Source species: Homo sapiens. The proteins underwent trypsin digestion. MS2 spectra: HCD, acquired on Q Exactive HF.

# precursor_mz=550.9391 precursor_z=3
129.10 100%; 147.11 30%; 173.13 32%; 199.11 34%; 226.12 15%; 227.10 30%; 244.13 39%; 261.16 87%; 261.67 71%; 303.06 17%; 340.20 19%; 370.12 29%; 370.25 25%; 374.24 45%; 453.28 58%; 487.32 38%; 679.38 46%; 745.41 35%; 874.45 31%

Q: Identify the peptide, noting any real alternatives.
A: GAKLT[Phospho]PEEEEILNK
Assignment confidence: very high, 99%

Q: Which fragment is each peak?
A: 129.10 y1-H2O; 261.16 y2; 453.28 b5-H3PO4; 679.38 b7-H3PO4; 374.24 y3; 244.13 y2-NH3; 487.32 y4; 745.41 y6; 199.11 internal-PE-CO; 874.45 y7; 227.10 internal-PE; 147.11 y1; 370.25 b4

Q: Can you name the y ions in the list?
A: y1, y2, y3, y4, y6 and y7.